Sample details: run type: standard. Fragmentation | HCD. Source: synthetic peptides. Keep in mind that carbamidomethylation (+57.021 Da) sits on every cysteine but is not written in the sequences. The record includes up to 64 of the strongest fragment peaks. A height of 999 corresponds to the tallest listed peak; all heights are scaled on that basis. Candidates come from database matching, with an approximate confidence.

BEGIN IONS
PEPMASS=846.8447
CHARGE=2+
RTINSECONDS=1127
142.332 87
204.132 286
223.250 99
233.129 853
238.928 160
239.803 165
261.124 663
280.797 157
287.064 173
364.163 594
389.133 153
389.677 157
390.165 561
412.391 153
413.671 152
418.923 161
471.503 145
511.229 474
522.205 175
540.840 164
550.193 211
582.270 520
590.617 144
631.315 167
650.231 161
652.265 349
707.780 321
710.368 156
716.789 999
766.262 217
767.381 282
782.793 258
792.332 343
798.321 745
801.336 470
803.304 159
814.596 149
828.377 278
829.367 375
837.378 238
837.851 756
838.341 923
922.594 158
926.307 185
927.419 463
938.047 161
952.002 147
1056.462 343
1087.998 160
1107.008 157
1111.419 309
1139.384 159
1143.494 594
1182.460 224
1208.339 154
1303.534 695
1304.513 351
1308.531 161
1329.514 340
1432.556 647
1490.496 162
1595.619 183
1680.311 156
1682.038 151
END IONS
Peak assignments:
204.132 y2 +GK
364.163 y3 +C
511.229 y4 +F
582.270 y5 +A
710.368 y6 +K
767.381 y7 +G
927.419 y8 +C
1056.462 y9 +E
1143.494 y10 +S
1303.534 y11 +C
652.265 y11++
1432.556 y12 +E
716.789 y12++
1595.619 y13 +Y
798.321 y13++
261.124 b2 +PY
390.165 b3 +E
550.193 b4 +C
766.262 b6 +SE
926.307 b7 +C
1111.419 b9 +GK
1182.460 b10 +A
1329.514 b11 +F
707.780 y12-H2O++
233.129 a2
522.205 a4
837.851 precursor-H2O++
838.341 precursor-NH3++
Candidate peptides:
1. PYECSECGKAFCGK (0.99)
Mods: only the fixed ones | Chemical formula: C70H105N19O24S3 | Monoisotopic mass: 1691.6742 Da | Mass error: +0.4 ppm | Cleavages seen: 12 of 13